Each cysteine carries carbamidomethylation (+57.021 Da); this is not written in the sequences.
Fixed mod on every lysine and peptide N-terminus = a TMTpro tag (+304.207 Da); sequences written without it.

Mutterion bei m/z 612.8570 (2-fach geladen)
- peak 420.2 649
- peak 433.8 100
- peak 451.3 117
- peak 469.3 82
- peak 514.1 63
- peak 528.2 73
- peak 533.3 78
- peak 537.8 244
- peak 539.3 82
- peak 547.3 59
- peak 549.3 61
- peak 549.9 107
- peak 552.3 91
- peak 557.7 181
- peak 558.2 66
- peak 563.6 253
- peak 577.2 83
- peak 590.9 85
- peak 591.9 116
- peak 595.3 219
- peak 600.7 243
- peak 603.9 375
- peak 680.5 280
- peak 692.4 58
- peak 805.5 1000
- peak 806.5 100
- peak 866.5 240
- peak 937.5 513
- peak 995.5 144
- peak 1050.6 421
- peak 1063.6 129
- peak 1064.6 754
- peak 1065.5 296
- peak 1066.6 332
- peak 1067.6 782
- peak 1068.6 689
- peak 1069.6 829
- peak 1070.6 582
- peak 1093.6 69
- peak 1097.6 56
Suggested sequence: DLFWALR (high, 99%)
Modifications: only the fixed ones
Chemical formula: C53[13C]7H90N12[15N]2O13
Calculated monoisotopic mass: 1223.6987 Da
Share of listed intensity explained: 35%
Bond coverage: 6 of 6
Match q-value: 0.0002
Peak identities: y5 692.4; y6 805.5; b1 420.2; b2 533.3; b3 680.5; b4 866.5; b5 937.5; b6 1050.6; y4-NH3 528.2; p-H2O 2+ 603.9; y6 13C 806.5

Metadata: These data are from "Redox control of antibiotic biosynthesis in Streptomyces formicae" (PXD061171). The biological material was derived from Streptomyces formicae. Recorded for this sample: material: whole-cell biomass; medium: SFM agar; time: 5 days growth. The protease used was trypsin. Fragmentation: CID; instrument: Orbitrap Eclipse. Fragment tolerance: 0.5 m/z.